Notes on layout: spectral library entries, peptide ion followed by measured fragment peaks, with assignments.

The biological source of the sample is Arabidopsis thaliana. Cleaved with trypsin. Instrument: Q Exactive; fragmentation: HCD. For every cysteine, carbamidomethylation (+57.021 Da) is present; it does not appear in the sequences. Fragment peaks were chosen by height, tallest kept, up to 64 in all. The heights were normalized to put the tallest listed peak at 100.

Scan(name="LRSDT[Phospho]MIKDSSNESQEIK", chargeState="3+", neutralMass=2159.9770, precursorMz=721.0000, mz=[226.241, 242.186, 253.166, 260.197, 270.192, 305.669, 329.671, 371.229, 389.239, 472.251, 512.764, 521.770, 555.288, 565.286, 570.759, 604.330, 614.273, 624.292, 632.804, 655.326, 660.310, 676.663, 681.982, 682.337, 682.669, 686.329, 687.986, 688.340, 694.343, 697.556, 697.804, 709.320, 714.641, 714.995, 730.346, 733.374, 754.867, 771.418, 773.862, 779.334, 784.305, 796.386, 799.413, 816.442, 817.428, 837.890, 847.414, 869.395, 887.380, 893.406, 893.906, 897.390, 902.412, 927.509, 934.450, 942.890, 951.400, 958.953, 1005.408, 1007.938, 1021.479, 1118.496, 1136.505, 1264.600], i=[1, 2, 2, 10, 2, 2, 1, 1, 2, 6, 1, 7, 5, 2, 4, 5, 2, 1, 10, 6, 1, 1, 1, 6, 8, 10, 12, 100, 3, 5, 2, 2, 2, 6, 2, 3, 3, 5, 1, 2, 2, 3, 15, 1, 1, 2, 4, 3, 1, 1, 2, 11, 6, 1, 5, 1, 6, 2, 1, 2, 9, 2, 19, 4], ann=["", "y2-H2O", "b2-NH3", "y2", "b2", "", "", "y3-H2O", "y3", "b4", "", "b9-H3PO4 2+", "b5-H3PO4", "b10-H3PO4 2+", "b9 2+", "y5", "b10 2+", "y11-NH3 2+", "y11 2+", "", "", "", "", "", "", "b6-H3PO4", "", "p-H3PO4 3+", "", "", "", "", "", "p-H2O 3+", "b13-H3PO4 2+", "y6", "y13 2+", "", "b14-H3PO4 2+", "b13 2+", "b6", "y14-H3PO4 2+", "b7-H3PO4", "", "", "b15-H3PO4 2+", "y7", "a7", "", "", "", "b7", "b16-H3PO4 2+", "b8-H3PO4", "y8", "b16-NH3 2+", "b16 2+", "b17-H3PO4 2+", "", "b17 2+", "y9", "y10-H2O", "y10", "y11"])
Match confidence: 98%

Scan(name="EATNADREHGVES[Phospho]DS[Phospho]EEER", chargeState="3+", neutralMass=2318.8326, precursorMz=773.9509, mz=[173.092, 175.119, 183.076, 201.087, 226.248, 284.124, 304.162, 433.205, 489.720, 498.727, 503.721, 512.725, 532.231, 541.237, 562.247, 576.773, 581.766, 590.770, 631.266, 641.939, 646.285, 655.291, 674.601, 674.933, 689.803, 696.624, 698.278, 702.629, 707.257, 708.633, 714.635, 729.295, 729.618, 735.288, 741.292, 746.298, 747.302, 747.818, 761.831, 762.267, 767.947, 810.823, 815.316, 819.347, 854.862, 868.329, 887.385, 903.376, 903.858, 911.881, 913.294, 944.355, 960.365, 960.867, 962.406, 1009.861, 1011.397, 1024.331, 1024.447, 1042.338, 1060.895, 1100.452, 1198.426, 1296.404], i=[9, 5, 4, 5, 13, 2, 9, 3, 4, 4, 3, 4, 7, 10, 2, 4, 3, 5, 5, 2, 4, 5, 3, 5, 4, 4, 3, 17, 4, 23, 4, 6, 10, 46, 100, 3, 5, 2, 3, 5, 45, 3, 3, 3, 3, 2, 3, 2, 3, 6, 4, 6, 2, 4, 10, 2, 4, 3, 3, 4, 2, 3, 4, 2], ann=["a2", "y1", "b2-H2O", "b2", "", "b3-H2O", "y2", "y3", "", "", "b9-H2O 2+", "b9 2+", "b10-H2O 2+", "b10 2+", "y4", "", "b11-H2O 2+", "b11 2+", "y5-H3PO4", "", "b12-H2O 2+", "b12 2+", "", "", "b13-H3PO4 2+", "", "", "", "y17 3+", "", "", "", "", "", "p-H3PO4 3+", "y6-H3PO4", "", "", "", "", "p-H2O 3+", "y13-H3PO4 2+", "", "", "", "y14-H3PO4 2+", "b8", "", "y15-H3PO4 2+", "", "y7-H3PO4", "", "", "y16-H3PO4 2+", "", "y16 2+", "y17-H3PO4 2+", "", "b9", "y8-H3PO4", "", "", "y10-H3PO4", "y10"])
Match confidence: 99%

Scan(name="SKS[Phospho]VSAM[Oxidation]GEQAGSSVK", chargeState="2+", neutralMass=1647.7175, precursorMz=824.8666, mz=[152.057, 198.123, 206.342, 206.355, 216.134, 226.248, 227.114, 244.140, 285.155, 332.156, 349.183, 384.223, 384.552, 477.266, 548.302, 585.768, 594.762, 663.340, 676.363, 720.850, 729.365, 743.875, 750.376, 758.883, 764.370, 766.873, 772.883, 775.878, 781.885, 784.887, 790.360, 792.865, 794.400, 795.876, 801.392, 804.391, 807.393, 807.878, 810.396, 815.857, 816.301, 816.397, 843.407, 862.425, 977.503, 987.461, 1009.464, 1034.510, 1080.498, 1091.544, 1103.529, 1148.565, 1167.525, 1170.538, 1188.544, 1202.610, 1205.588, 1262.610, 1266.593, 1271.625, 1301.618, 1319.626, 1335.616, 1406.661], i=[4, 9, 5, 9, 41, 49, 14, 7, 8, 5, 6, 8, 4, 8, 7, 7, 4, 6, 5, 9, 31, 16, 6, 12, 8, 7, 17, 100, 50, 4, 5, 15, 10, 4, 10, 11, 22, 12, 40, 7, 5, 95, 8, 9, 5, 6, 7, 5, 8, 5, 10, 6, 20, 5, 10, 4, 6, 7, 6, 6, 8, 13, 23, 25], ann=["", "b2-H2O", "", "", "b2", "", "", "", "b3-H3PO4", "", "", "b4-H3PO4", "", "y5", "y6", "", "", "", "y7", "", "", "", "", "", "", "", "", "p-H3PO4 2+", "", "", "", "p-CH4SO 2+", "", "", "", "", "", "", "", "p-H2O 2+", "", "", "", "y9", "", "", "y10", "", "y11", "", "y12-CH4SO", "", "y12", "", "", "", "", "", "y13", "", "", "", "y14-H3PO4", ""])
Match confidence: 90%
Next best: S[Phospho]KSVSAM[Oxidation]GEQAGSSVK (5%)

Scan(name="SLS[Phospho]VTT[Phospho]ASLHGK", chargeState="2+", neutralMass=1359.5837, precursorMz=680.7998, mz=[141.102, 147.113, 173.129, 175.119, 201.124, 204.134, 226.248, 260.106, 270.145, 283.140, 311.136, 341.193, 341.219, 368.122, 369.213, 447.708, 452.251, 454.277, 460.752, 465.247, 470.262, 473.759, 482.764, 497.242, 522.747, 531.753, 541.310, 553.299, 560.810, 565.313, 573.817, 580.742, 582.822, 584.352, 588.295, 591.829, 606.327, 609.800, 612.346, 614.301, 622.805, 624.337, 631.811, 671.792, 695.384, 722.311, 752.406, 761.397, 778.421, 793.362, 796.432, 894.409, 895.506, 964.523, 993.477, 1044.489, 1045.476, 1050.485, 1059.489, 1062.500, 1099.591, 1100.593, 1157.467, 1160.473], i=[4, 3, 33, 2, 15, 13, 17, 2, 22, 3, 2, 10, 12, 7, 16, 2, 2, 4, 2, 2, 4, 9, 11, 2, 5, 39, 14, 3, 3, 2, 24, 9, 17, 2, 3, 3, 2, 3, 12, 2, 24, 3, 100, 3, 13, 2, 5, 5, 9, 5, 15, 16, 2, 2, 6, 2, 4, 4, 2, 4, 2, 2, 2, 4], ann=["", "y1", "a2", "", "b2", "y2", "", "", "b3-H3PO4", "", "", "y3", "", "b3", "b4-H3PO4", "y8 2+", "", "y4", "", "", "b5-H3PO4", "", "", "y9 2+", "", "y10-H3PO4 2+", "y5", "", "", "", "", "y10 2+", "", "", "y11-H3PO4 2+", "", "", "", "y6", "", "", "", "p-H3PO4 2+", "p-H2O 2+", "y7-H3PO4", "b7-H3PO4", "", "", "", "y7", "y8-H3PO4", "y8", "y9-H3PO4", "", "y9", "", "", "", "b10-H3PO4", "y10-H3PO4", "", "", "b10", "y10"])
Match confidence: 99%

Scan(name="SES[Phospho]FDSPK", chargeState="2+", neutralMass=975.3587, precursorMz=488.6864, mz=[102.055, 120.081, 126.055, 129.102, 147.113, 154.050, 171.076, 175.118, 187.108, 189.087, 189.103, 199.071, 217.082, 226.155, 226.243, 244.166, 268.093, 286.103, 300.134, 329.145, 331.197, 331.661, 384.080, 387.177, 389.174, 396.182, 404.211, 405.178, 412.682, 421.688, 422.180, 428.215, 430.212, 430.693, 433.171, 439.698, 443.156, 445.169, 446.224, 456.164, 456.260, 456.596, 456.927, 461.671, 463.474, 463.722, 464.737, 479.680, 479.741, 530.188, 535.246, 548.198, 593.293, 635.231, 644.304, 662.314, 690.311, 735.345, 742.280, 760.291, 762.370, 773.347, 791.357, 871.324], i=[9, 10, 11, 13, 13, 17, 21, 6, 10, 90, 4, 11, 79, 5, 13, 42, 10, 11, 5, 3, 40, 10, 7, 19, 6, 6, 8, 6, 7, 4, 5, 4, 4, 29, 5, 70, 3, 7, 27, 7, 19, 9, 3, 4, 3, 4, 8, 15, 4, 4, 8, 6, 31, 5, 4, 100, 6, 4, 4, 70, 6, 16, 19, 4], ann=["imm E", "imm F", "", "y1-H2O", "y1", "", "", "", "", "a2", "", "b2-H2O", "b2", "y2-H2O", "", "y2", "", "b3-H3PO4", "", "", "y3", "y6-H3PO4 2+", "b3", "", "", "y7-H3PO4 2+", "", "", "", "", "", "y4-H2O", "", "", "b4-H3PO4", "p-H3PO4 2+", "", "y7 2+", "y4", "", "", "", "", "", "", "", "", "p-H2O 2+", "", "", "", "b5-H3PO4", "y5", "b6-H3PO4", "", "y6-H3PO4", "", "", "y6-H2O", "y6", "", "", "y7-H3PO4", "y7-H2O"])
Match confidence: 99%